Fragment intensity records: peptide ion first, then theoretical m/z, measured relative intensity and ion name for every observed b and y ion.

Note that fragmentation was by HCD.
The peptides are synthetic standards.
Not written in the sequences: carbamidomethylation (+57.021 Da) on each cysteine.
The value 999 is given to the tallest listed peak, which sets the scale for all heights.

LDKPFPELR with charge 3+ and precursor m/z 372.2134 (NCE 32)
[175.119,424] = y(1),[209.126,14] = y(3)(2+),[229.118,311] = b(2),[257.653,239] = y(4)(2+),[288.203,424] = y(2),[331.187,6] = y(5)(2+)
[357.213,46] = b(3),[379.713,164] = y(6)(2+),[417.246,145] = y(3),[443.761,87] = y(7)(2+),[501.274,145] = y(8)(2+),[514.298,999] = y(4)
[601.334,45] = b(5),[661.367,42] = y(5),[758.420,667] = y(6)

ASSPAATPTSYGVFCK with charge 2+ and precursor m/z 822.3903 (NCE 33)
[147.113,382] = y(1),[307.143,123] = y(2),[454.212,191] = y(3),[610.302,201] = y(5),[773.365,102] = y(6),[860.397,144] = y(7)
[961.445,107] = y(8),[1058.498,999] = y(9),[1159.545,277] = y(10),[1190.569,108] = b(13),[1230.582,584] = y(11),[1301.620,107] = y(12)

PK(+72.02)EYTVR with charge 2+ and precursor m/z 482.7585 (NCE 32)
[175.119,824] = y(1),[274.187,198] = y(2),[298.176,296] = b(2),[375.235,245] = y(3),[427.219,131] = b(3),[538.298,243] = y(4)
[590.282,62] = b(4),[667.341,814] = y(5),[691.330,38] = b(5),[867.457,999] = y(6)

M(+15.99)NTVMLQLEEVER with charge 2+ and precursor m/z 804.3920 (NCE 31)
[175.119,804] = y(1),[262.086,805] = b(2),[363.133,327] = b(3),[403.230,145] = y(3),[532.273,436] = y(4),[593.242,29] = b(5)
[706.326,13] = b(6),[774.399,236] = y(6),[902.458,144] = y(7),[1015.542,523] = y(8),[1146.582,999] = y(9),[1245.651,497] = y(10)
[1346.698,88] = y(11)

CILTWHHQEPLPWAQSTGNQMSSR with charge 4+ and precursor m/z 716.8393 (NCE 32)
[175.119,850] = y(1),[262.151,162] = y(2),[274.122,366] = b(2),[349.183,837] = y(3),[406.200,28] = b(6)(2+),[440.701,16] = y(8)(2+)
[480.223,296] = y(4),[488.254,160] = b(4),[504.919,70] = b(12)(3+),[548.246,334] = y(10)(2+),[603.280,278] = b(9)(2+),[608.282,228] = y(5)
[651.806,81] = b(10)(2+),[674.333,371] = b(5),[685.322,143] = y(18)(3+),[708.348,999] = b(11)(2+),[722.325,270] = y(6),[756.874,136] = b(12)(2+)
[779.346,361] = y(7),[839.391,48] = b(21)(3+),[849.914,325] = b(13)(2+),[864.412,219] = y(22)(3+),[868.402,35] = b(22)(3+),[880.394,281] = y(8)
[885.433,73] = b(14)(2+),[948.451,280] = b(7),[949.462,216] = b(15)(2+),[967.426,341] = y(9),[1043.502,17] = b(17)(2+),[1076.509,32] = b(8)
[1095.485,82] = y(10),[1166.522,21] = y(11),[1205.552,72] = b(9)

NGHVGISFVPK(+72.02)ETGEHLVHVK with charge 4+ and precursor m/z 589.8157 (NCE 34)
[147.113,85] = y(1),[155.069,302] = b(3)(2+),[246.181,93] = y(2),[309.131,133] = b(3),[333.172,19] = b(7)(2+),[366.729,27] = y(6)(2+)
[383.240,156] = y(3),[406.706,30] = b(8)(2+),[408.199,131] = b(4),[465.220,95] = b(5),[482.309,87] = y(4),[482.596,337] = y(12)(3+)
[499.256,10] = b(14)(3+),[574.807,23] = y(10)(2+),[578.305,206] = b(6),[595.393,76] = y(5),[665.337,228] = b(7),[674.865,163] = y(11)(2+)
[723.391,999] = y(12)(2+),[732.452,68] = y(6),[772.925,27] = y(13)(2+),[812.405,403] = b(8),[861.494,17] = y(7),[911.473,69] = b(9)
[918.516,70] = y(8),[1019.563,116] = y(9),[1148.606,190] = y(10),[1348.722,39] = y(11)

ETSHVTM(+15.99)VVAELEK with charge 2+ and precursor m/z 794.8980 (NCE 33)
[147.113,963] = y(1),[231.098,90] = b(2),[276.155,786] = y(2),[389.239,806] = y(3),[451.208,418] = b(8)(2+),[455.188,999] = b(4)
[500.742,184] = b(9)(2+),[518.273,297] = y(9)(2+),[518.282,297] = y(4),[554.257,791] = b(5),[589.319,661] = y(5),[636.337,344] = y(11)(2+)
[655.305,222] = b(6),[679.853,217] = y(12)(2+),[688.388,333] = y(6),[787.456,235] = y(7),[802.340,417] = b(7),[901.408,537] = b(8)
[934.491,216] = y(8),[1000.477,463] = b(9),[1035.539,995] = y(9),[1071.514,248] = b(10),[1134.608,422] = y(10),[1200.557,450] = b(11)
[1442.683,100] = b(13)

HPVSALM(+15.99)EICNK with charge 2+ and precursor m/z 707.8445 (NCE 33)
[147.113,374] = y(1),[235.119,999] = b(2),[261.156,309] = y(2),[441.213,208] = b(8)(2+),[881.419,183] = b(8)

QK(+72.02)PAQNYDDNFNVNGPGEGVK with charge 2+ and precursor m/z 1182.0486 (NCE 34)
[147.113,237] = y(1),[329.182,937] = b(2),[586.320,496] = y(6),[643.341,953] = y(7),[739.373,303] = b(6),[757.384,999] = y(8)
[970.495,420] = y(10),[1117.564,273] = y(11),[1346.634,359] = y(13)

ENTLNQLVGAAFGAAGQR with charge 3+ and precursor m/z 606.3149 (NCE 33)
[175.119,319] = y(1),[244.093,93] = b(2),[353.685,52] = y(7)(2+),[360.199,174] = y(3),[431.236,213] = y(4),[502.273,188] = y(5)
[559.295,999] = y(6),[700.326,167] = b(6),[706.363,574] = y(7),[777.400,260] = y(8),[813.410,65] = b(7),[844.447,220] = y(17)(2+)
[848.437,77] = y(9),[905.459,606] = y(10),[1004.527,183] = y(11)

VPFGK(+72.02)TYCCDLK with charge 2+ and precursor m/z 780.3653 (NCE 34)
[147.113,906] = y(1),[197.128,865] = b(2),[260.197,999] = y(2),[344.197,151] = b(3),[375.224,156] = y(3),[601.334,175] = b(5)
[702.382,111] = b(6),[865.445,70] = b(7),[1460.655,104] = y(11)

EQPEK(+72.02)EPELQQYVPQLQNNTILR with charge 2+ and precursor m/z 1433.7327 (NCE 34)
[175.119,67] = y(1),[258.108,46] = b(2),[288.203,35] = y(2),[355.161,28] = b(3),[401.287,34] = y(3),[616.378,26] = y(5)
[684.320,44] = b(5),[730.421,71] = y(6),[813.362,59] = b(6),[858.479,63] = y(7),[971.563,53] = y(8),[1099.622,34] = y(9)
[1152.542,19] = b(9),[1196.675,999] = y(10),[1295.743,138] = y(11),[1458.806,95] = y(12),[1586.865,70] = y(13),[1714.923,25] = y(14)
[1828.008,22] = y(15)

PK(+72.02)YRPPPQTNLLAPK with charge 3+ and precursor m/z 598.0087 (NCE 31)
[147.113,617] = y(1),[244.166,999] = y(2),[271.189,12] = y(5)(2+),[298.176,134] = b(2),[309.174,77] = b(4)(2+),[315.203,199] = y(3)
[357.700,156] = b(5)(2+),[406.227,32] = b(6)(2+),[428.287,35] = y(4),[454.753,21] = b(7)(2+),[461.239,101] = b(3),[518.782,110] = b(8)(2+)
[541.371,13] = y(5),[569.306,55] = b(9)(2+),[617.341,123] = b(4),[626.328,527] = b(10)(2+),[655.414,11] = y(6),[682.870,618] = b(11)(2+)
[714.393,33] = b(5),[739.412,228] = b(12)(2+),[747.925,209] = y(13)(2+),[774.930,122] = b(13)(2+),[847.983,73] = y(14)(2+),[884.520,46] = y(8)
[981.573,40] = y(9),[1036.557,40] = b(8),[1175.678,25] = y(11),[1251.648,55] = b(10)